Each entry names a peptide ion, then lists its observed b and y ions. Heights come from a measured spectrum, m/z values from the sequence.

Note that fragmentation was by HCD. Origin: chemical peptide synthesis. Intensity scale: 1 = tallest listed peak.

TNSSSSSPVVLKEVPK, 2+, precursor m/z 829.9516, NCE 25
147.113|0.03 y1
216.098|0.22 b2
244.166|1.00 y2
303.130|0.11 b3
343.234|0.12 y3
472.277|0.04 y4
564.226|0.03 b6
600.372|0.16 y5
635.374|0.03 y12^2+
651.258|0.04 b7
658.838|0.08 b13^2+
678.890|0.11 y13^2+
708.372|0.04 b14^2+
713.456|0.15 y6
722.406|0.43 y14^2+
756.899|0.03 b15^2+
779.428|0.10 y15^2+
946.448|0.03 b10
1008.645|0.64 y9
1059.532|0.08 b11
1095.677|0.24 y10
1182.709|0.28 y11
1187.627|0.04 b12
1269.741|0.21 y12
1316.669|0.12 b13
1356.773|0.10 y13
1415.738|0.81 b14
1443.805|0.17 y14

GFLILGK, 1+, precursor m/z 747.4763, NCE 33
147.113|0.05 y1
204.134|0.17 y2
205.097|0.16 b2
317.218|0.41 y3
318.181|1.00 b3
430.302|0.16 y4
431.265|0.42 b4
543.386|0.05 y5
544.349|0.06 b5
601.371|0.02 b6

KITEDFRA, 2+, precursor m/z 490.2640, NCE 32
242.186|0.05 b2
246.156|0.02 y2
343.234|0.01 b3
393.224|0.55 y3
508.251|0.10 y4
587.304|0.04 b5
637.294|0.11 y5
738.342|1.00 y6
851.426|0.45 y7

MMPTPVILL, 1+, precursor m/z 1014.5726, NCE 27
245.186|0.03 y2
263.088|0.08 b2
358.270|0.05 y3
360.141|0.05 b3
461.189|0.11 b4
554.391|1.00 y5
657.310|0.37 b6
752.492|0.83 y7
770.394|0.67 b7
883.478|0.62 b8

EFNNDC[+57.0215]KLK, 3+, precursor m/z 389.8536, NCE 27
147.113|0.82 y1
194.650|0.01 y3^2+
260.197|0.56 y2
274.665|0.65 y4^2+
277.118|0.02 b2
332.178|0.36 y5^2+
388.292|0.16 y3
389.200|0.62 y6^2+
446.221|1.00 y7^2+
519.755|0.16 y8^2+
548.323|0.38 y4
663.349|0.33 y5
777.392|0.13 y6
891.435|0.02 y7

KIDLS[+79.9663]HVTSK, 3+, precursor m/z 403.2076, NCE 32
147.113|0.76 y1
234.145|0.69 y2
242.186|0.11 b2
286.164|0.16 y5^2+
335.193|1.00 y3
357.213|0.18 b3
387.681|0.04 b6^2+
434.261|0.69 y4
470.297|0.20 b4
571.320|0.20 y5

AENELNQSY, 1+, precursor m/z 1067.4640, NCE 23
315.130|0.04 b3
397.172|0.08 y3
444.173|0.25 b4
511.215|0.54 y4
557.257|0.43 b5
624.299|0.22 y5
671.299|0.50 b6
753.341|0.08 y6
799.358|1.00 b7
867.384|0.15 y7
886.390|0.66 b8